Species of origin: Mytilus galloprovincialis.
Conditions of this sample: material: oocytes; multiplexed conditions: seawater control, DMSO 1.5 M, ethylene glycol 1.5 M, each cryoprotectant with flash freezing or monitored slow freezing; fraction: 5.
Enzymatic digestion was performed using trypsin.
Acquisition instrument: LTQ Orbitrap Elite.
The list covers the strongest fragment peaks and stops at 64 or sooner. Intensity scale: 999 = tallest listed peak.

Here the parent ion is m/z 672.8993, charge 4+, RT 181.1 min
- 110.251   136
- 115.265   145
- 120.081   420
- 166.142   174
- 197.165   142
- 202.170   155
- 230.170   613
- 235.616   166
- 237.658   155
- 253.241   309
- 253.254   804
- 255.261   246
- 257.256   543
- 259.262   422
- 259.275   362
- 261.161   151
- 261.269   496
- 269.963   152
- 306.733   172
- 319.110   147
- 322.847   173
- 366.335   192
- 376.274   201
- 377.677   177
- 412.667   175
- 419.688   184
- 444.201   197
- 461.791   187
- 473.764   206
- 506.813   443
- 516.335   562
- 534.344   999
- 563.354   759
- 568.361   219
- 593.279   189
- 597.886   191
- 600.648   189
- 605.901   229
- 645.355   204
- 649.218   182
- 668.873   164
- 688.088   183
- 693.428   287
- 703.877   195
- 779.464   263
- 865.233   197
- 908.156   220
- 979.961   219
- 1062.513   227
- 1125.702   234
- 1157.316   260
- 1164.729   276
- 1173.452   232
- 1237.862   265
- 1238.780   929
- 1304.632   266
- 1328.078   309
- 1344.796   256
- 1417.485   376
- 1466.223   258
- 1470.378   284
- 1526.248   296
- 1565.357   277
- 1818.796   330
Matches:
1. [TMT6plex]-EK[TMT6plex]QPAIIFIDELDAIGTK[TMT6plex] (very likely, 90%)
Modifications: a TMT 6/10/11-plex tag on the N-terminus, a TMT 6/10/11-plex tag on K2 and a TMT 6/10/11-plex tag on K18; Error: -1.4 ppm; Protein: 26S proteasome regulatory subunit T5 (MGAL_10B045249, A0A8B6BI87)
Peak identities: {"120.081": "F immonium", "230.170": "cleaved tag", "376.274": "y1", "506.813": "b5++", "516.335": "y3-H2O", "534.344": "y3", "563.354": "b6++", "693.428": "b8++", "1125.702": "b6", "1238.780": "b7", "1344.796": "precursor++"}